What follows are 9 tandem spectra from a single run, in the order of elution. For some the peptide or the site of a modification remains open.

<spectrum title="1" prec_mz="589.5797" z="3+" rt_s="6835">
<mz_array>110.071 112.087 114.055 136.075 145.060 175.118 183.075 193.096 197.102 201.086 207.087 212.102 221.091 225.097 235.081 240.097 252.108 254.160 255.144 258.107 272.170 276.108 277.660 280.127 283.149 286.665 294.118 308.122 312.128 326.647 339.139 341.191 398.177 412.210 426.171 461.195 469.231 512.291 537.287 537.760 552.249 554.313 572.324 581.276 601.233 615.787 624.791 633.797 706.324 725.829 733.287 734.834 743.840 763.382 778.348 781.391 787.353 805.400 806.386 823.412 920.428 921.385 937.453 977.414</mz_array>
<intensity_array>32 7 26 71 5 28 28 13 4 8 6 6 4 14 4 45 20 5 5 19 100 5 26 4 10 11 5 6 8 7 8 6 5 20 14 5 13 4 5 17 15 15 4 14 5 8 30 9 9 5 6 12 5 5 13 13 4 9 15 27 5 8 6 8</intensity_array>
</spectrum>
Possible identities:
- (ac)-ASGYSSHNPGDGRS(ph)PR (99%)
Modifications: acetylation on the N-terminus and phosphorylation on S14
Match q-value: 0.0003
Fragment ions: [(272.170, "y2+"), (136.075, "immonium Y"), (240.097, "b3-H2O+"), (110.071, "immonium H"), (624.791, "y12-H3PO4++"), (183.075, "b2-H2O+"), (175.118, "y1+"), (823.412, "y8-H3PO4+"), (114.055, "b1+"), (277.660, "y5-H3PO4++"), (252.108, "internal-HN"), (412.210, "y8-H3PO4++"), (258.107, "b3+"), (537.760, "y10-H3PO4++"), (554.313, "y5-H3PO4+"), (581.276, "y11-H3PO4++"), (225.097, "internal-SH"), (426.171, "internal-SSHN"), (193.096, "internal-GY-CO"), (469.231, "y9-H3PO4++"), (778.348, "y15-H3PO4++"), (734.834, "y14-H3PO4++"), (706.324, "y13-H3PO4++"), (312.128, "internal-SSH"), (339.139, "internal-SHN"), (921.385, "y8+"), (201.086, "b2+"), (112.087, "immonium R-NH3"), (326.647, "y5++"), (341.191, "y3-H3PO4+"), (212.102, "internal-NP"), (207.087, "internal-SH-H2O"), (308.122, "internal-SGY"), (937.453, "y9-H3PO4+"), (294.118, "internal-SSH-H2O"), (145.060, "internal-SG"), (255.144, "y2-NH3+"), (254.160, "y2-H2O+"), (461.195, "y8++"), (197.102, "internal-SH-CO"), (221.091, "internal-GY")]

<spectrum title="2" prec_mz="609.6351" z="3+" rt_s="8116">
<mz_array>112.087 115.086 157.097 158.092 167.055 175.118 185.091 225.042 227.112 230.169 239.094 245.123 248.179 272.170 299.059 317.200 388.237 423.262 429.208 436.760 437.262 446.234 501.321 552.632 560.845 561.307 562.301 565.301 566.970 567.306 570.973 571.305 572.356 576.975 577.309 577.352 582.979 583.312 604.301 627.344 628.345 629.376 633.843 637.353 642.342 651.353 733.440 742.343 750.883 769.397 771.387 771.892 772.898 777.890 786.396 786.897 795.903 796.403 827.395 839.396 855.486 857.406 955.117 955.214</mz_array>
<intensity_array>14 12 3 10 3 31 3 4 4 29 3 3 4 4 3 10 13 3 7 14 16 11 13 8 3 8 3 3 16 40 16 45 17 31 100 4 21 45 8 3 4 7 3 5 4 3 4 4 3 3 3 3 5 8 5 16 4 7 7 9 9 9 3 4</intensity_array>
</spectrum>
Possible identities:
- (tmt)-SALAGSRPSS(ph)GTPSSR (65%)
- (tmt)-SALAGSRPS(ph)SGTPSSR (30%)
These differ only in where the modification sits.
Fragment ions for the leading candidate: [(576.975, "prec-H3PO4+++"), (175.118, "y1+"), (230.169, "tag ion"), (572.356, "b4+"), (112.087, "immonium R-NH3"), (436.760, "b7++"), (388.237, "b2+"), (501.321, "b3+"), (446.234, "y4+"), (158.092, "y1-NH3+"), (317.200, "b1+"), (857.406, "y9-H3PO4+"), (855.486, "b7-NH3+"), (604.301, "y6+"), (429.208, "y4-NH3+"), (629.376, "b5+"), (642.342, "b12-H3PO4++"), (245.123, "y2-NH3+")]

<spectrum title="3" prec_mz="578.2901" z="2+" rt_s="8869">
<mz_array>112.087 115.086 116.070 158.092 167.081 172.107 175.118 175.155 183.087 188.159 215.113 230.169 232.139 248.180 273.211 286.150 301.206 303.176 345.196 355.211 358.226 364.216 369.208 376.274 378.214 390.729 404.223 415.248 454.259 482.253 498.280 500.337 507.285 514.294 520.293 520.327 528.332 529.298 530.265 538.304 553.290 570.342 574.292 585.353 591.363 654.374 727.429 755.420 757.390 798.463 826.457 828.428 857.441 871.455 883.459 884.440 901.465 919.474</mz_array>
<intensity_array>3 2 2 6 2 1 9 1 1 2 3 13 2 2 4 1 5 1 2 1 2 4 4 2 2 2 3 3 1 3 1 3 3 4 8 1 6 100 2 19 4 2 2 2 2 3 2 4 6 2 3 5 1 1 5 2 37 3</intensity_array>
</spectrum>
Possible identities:
- (tmt)-AGGLGS(ph)TAGR (98%)
Modifications: a TMT 6/10/11-plex tag on the N-terminus and phosphorylation on S6
Fragment ions: [(529.298, "prec-H3PO4++"), (230.169, "tag ion"), (175.118, "y1+"), (757.390, "y9-H3PO4+"), (158.092, "y1-NH3+"), (528.332, "b4+"), (301.206, "b1+"), (273.211, "a1+"), (755.420, "b7-H3PO4+"), (415.248, "b3+"), (826.457, "b8-H3PO4+"), (654.374, "b6-H3PO4+"), (112.087, "immonium R-NH3"), (404.223, "y4+"), (500.337, "a4+"), (215.113, "y2-NH3+"), (585.353, "b5+"), (232.139, "y2+"), (358.226, "b2+"), (530.265, "y6-H3PO4+"), (303.176, "y3+"), (286.150, "y3-NH3+")]

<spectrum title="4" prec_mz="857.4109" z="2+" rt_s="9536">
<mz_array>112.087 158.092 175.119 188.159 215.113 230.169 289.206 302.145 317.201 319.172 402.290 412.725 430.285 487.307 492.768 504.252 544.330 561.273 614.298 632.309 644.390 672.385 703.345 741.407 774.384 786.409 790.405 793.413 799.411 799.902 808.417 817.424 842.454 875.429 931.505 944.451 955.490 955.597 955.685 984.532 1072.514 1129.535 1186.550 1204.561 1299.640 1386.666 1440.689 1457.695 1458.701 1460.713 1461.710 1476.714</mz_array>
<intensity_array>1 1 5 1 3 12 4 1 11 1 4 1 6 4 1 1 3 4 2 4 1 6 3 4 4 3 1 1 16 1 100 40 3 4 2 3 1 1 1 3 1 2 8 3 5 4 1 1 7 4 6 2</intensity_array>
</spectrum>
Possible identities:
- (tmt)-SLGGQS(ph)TAAAGGGASGR (98%)
Modifications: a TMT 6/10/11-plex tag on the N-terminus and phosphorylation on S6
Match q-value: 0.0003
Fragment ions: [(808.417, "prec-H3PO4++"), (230.169, "tag ion"), (317.201, "b1+"), (1186.550, "y15-H3PO4+"), (430.285, "b2+"), (672.385, "b5+"), (175.119, "y1+"), (1299.640, "y16-H3PO4+"), (875.429, "y11+"), (561.273, "y7+"), (774.384, "y10+"), (741.407, "b6-H3PO4+"), (632.309, "y8+"), (402.290, "a2+"), (289.206, "a1+"), (487.307, "b3+"), (944.451, "y12-H3PO4+"), (703.345, "y9+"), (984.532, "b9-H3PO4+"), (842.454, "b7-H3PO4+"), (544.330, "b4+"), (215.113, "y2-NH3+"), (1129.535, "y14-H3PO4+"), (614.298, "y8-H2O+"), (112.087, "immonium R-NH3"), (158.092, "y1-NH3+"), (319.172, "y3+"), (1072.514, "y13-H3PO4+"), (644.390, "a5+"), (504.252, "y6+"), (302.145, "y3-NH3+")]

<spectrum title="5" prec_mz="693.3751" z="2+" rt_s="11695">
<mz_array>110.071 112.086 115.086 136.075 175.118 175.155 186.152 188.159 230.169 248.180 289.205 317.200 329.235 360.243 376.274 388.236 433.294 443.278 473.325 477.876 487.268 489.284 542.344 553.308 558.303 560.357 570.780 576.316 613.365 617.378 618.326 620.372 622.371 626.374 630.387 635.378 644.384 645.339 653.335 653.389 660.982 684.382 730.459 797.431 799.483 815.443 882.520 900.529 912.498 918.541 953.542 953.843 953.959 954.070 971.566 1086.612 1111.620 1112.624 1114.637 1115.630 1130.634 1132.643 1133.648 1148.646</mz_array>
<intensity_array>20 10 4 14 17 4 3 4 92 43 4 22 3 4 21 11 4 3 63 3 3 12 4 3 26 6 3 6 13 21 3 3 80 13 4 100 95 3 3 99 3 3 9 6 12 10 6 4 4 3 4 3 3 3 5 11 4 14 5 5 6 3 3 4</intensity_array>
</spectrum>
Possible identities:
- (tmt)-SATS(ph)LGSPK(tmt) (99%)
Modifications: a TMT 6/10/11-plex tag on the N-terminus, phosphorylation on S4 and a TMT 6/10/11-plex tag on K9
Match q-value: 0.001
Fragment ions: [(644.384, "prec-H3PO4++"), (230.169, "tag ion"), (473.325, "y2+"), (558.303, "b4-H3PO4+"), (317.200, "b1+"), (617.378, "y4+"), (376.274, "y1+"), (799.483, "y6-H3PO4+"), (489.284, "b3+"), (388.236, "b2+"), (815.443, "b7-H3PO4+"), (730.459, "y5+"), (560.357, "y3+"), (971.566, "y8-H3PO4+"), (900.529, "y7-H3PO4+"), (360.243, "a2+"), (542.344, "y3-H2O+"), (912.498, "b8-H3PO4+"), (289.205, "a1+")]

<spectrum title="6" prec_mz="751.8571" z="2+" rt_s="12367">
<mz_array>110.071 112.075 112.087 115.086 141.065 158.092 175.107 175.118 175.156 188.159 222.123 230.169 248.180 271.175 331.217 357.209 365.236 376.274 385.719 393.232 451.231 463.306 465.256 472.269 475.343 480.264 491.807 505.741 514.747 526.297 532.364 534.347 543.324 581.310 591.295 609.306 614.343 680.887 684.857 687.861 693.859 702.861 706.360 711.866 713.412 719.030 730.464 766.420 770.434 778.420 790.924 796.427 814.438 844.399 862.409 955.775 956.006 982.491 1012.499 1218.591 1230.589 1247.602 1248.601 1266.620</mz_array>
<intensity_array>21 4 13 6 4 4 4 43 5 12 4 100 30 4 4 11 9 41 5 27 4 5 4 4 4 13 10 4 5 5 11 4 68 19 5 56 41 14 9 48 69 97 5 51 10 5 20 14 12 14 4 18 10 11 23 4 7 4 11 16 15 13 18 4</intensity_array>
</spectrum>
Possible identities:
- (tmt)-YSEPSS(ph)PSALR (80%)
- (tmt)-YSEPS(ph)SPSALR (15%)
These differ only in where the modification sits.
Fragment ions for the leading candidate: [(230.169, "tag ion"), (702.861, "prec-H3PO4++"), (543.324, "y5+"), (609.306, "b3+"), (175.118, "y1+"), (393.232, "b1+"), (862.409, "b6-H3PO4+"), (581.310, "a3+"), (796.427, "y8-H3PO4+"), (112.087, "immonium R-NH3"), (480.264, "b2+"), (1012.499, "y10-H3PO4+"), (365.236, "a1+"), (526.297, "y5-NH3+"), (591.295, "b3-H2O+"), (706.360, "b4+"), (158.092, "y1-NH3+"), (271.175, "y2-NH3+")]

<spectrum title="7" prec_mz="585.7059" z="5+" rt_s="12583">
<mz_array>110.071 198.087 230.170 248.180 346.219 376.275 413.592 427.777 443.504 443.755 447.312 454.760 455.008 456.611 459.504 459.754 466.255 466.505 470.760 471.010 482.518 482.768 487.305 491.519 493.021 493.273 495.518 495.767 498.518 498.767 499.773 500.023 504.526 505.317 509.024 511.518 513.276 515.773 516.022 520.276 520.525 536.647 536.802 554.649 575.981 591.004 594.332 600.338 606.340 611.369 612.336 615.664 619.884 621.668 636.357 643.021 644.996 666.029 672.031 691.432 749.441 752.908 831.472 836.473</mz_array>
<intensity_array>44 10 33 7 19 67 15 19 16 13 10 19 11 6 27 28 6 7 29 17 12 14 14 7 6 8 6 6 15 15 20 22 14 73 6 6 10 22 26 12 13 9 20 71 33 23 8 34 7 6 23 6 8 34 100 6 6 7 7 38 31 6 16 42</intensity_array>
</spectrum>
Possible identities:
- (tmt)-K(tmt)TPS(ph)LRDQPM(ox)DHQSLMEK(tmt) (55%)
- (tmt)-K(tmt)T(ph)PSLRDQPM(ox)DHQSLMEK(tmt) (40%)
These differ only in where the modification sits.
Fragment ions for the leading candidate: [(636.357, "y3+"), (505.317, "y2+"), (376.275, "y1+"), (110.071, "immonium H"), (836.473, "y5+"), (230.170, "tag ion"), (749.441, "y4+"), (427.777, "b4-H3PO4++"), (487.305, "y2-H2O+"), (482.768, "y6++"), (513.276, "internal-LRDQ"), (619.884, "b7-H3PO4++")]

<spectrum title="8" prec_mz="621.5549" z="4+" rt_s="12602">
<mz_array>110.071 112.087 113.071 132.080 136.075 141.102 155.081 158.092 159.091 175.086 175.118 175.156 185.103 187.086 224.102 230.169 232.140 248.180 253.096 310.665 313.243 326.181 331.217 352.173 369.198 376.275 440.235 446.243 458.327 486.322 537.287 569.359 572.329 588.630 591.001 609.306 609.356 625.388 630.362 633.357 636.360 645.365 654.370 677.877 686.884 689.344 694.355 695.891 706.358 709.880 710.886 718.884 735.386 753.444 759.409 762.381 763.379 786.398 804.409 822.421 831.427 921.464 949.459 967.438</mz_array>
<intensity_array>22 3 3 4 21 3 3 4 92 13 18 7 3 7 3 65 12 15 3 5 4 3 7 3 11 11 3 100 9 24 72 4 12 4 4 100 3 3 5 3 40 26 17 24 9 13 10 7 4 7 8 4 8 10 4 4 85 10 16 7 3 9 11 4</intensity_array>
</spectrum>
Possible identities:
- (tmt)-TDYPGWM(ox)GAK(tmt)PST(ph)PAHGR (95%)
- (tmt)-TDYPGWM(ox)GAK(tmt)PS(ph)TPAHGR (5%)
These differ only in where the modification sits.
Modifications: a TMT 6/10/11-plex tag on the N-terminus, oxidation on M7, a TMT 6/10/11-plex tag on K10 and phosphorylation on T13
Fragment ions for the leading candidate: [(446.243, "b2+"), (609.306, "b3+"), (159.091, "immonium W"), (763.379, "b5+"), (537.287, "y5+"), (230.169, "tag ion"), (645.365, "y11-H3PO4++"), (486.322, "internal-GAK(tmt)"), (110.071, "immonium H"), (136.075, "immonium Y"), (175.118, "y1+"), (804.409, "y8-H3PO4+"), (232.140, "y2+"), (369.198, "y3+"), (949.459, "b6+"), (694.355, "y11++"), (921.464, "a6+"), (735.386, "a5+"), (331.217, "b1+"), (310.665, "y6-H3PO4++"), (158.092, "y1-NH3+"), (706.358, "b4+"), (718.884, "y12-H3PO4++"), (112.087, "immonium R-NH3"), (633.357, "internal-M(ox)GAK(tmt)"), (831.427, "b11-NH3++"), (440.235, "y4+"), (155.081, "internal-PG"), (185.103, "y3++"), (352.173, "y3-NH3+")]

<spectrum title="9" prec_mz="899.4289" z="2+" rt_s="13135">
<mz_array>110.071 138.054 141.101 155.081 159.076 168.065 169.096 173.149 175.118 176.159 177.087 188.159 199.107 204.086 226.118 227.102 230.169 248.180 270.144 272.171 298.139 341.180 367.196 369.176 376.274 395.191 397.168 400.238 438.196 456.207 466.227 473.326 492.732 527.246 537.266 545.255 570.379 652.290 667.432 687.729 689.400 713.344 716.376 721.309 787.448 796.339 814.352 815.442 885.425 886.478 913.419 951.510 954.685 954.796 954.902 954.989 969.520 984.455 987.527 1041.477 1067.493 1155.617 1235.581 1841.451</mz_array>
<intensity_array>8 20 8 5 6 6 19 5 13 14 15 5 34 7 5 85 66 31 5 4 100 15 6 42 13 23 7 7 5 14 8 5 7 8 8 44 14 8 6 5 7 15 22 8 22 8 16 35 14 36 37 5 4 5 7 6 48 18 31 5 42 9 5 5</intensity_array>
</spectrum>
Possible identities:
- (tmt)-S(ph)TATSGVATPAPEAASA (60%)
- (tmt)-ST(ph)ATSGVATPAPEAASA (20%)
- (tmt)-STAT(ph)SGVATPAPEAASA (15%)
These differ only in where the modification sits.
Fragment ions for the leading candidate: [(298.139, "internal-APE"), (230.169, "tag ion"), (545.255, "y6+"), (1067.493, "b9-H2O+"), (369.176, "a1+"), (913.419, "b7+"), (886.478, "b8-H3PO4+"), (815.442, "b7-H3PO4+"), (987.527, "b9-H3PO4+"), (395.191, "internal-PAPE"), (716.376, "b6-H3PO4+"), (984.455, "b8+"), (814.352, "b6+"), (177.087, "y2+"), (713.344, "y8+"), (341.180, "internal-ATPA"), (456.207, "internal-PEAAS"), (885.425, "y10+"), (1155.617, "b11-H3PO4+"), (466.227, "internal-PAPEA"), (796.339, "b6-H2O+"), (537.266, "internal-PAPEAA"), (652.290, "b4-H2O+"), (527.246, "y6-H2O+"), (397.168, "b1+"), (400.238, "b2-H3PO4+"), (159.076, "y2-H2O+"), (367.196, "internal-TPAP"), (1235.581, "b11-H2O+"), (270.144, "internal-ATP")]

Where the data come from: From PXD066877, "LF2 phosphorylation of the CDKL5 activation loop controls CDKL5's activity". The sample is from Chlamydomonas reinhardtii. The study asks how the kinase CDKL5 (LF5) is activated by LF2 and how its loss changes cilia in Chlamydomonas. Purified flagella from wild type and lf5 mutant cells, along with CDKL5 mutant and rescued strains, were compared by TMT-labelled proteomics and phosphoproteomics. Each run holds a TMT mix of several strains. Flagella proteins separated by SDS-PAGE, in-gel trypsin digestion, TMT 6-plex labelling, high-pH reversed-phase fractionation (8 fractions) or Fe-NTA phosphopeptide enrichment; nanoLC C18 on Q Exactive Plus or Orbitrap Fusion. The enzyme used for digestion was trypsin. Method used for fragmentation: HCD.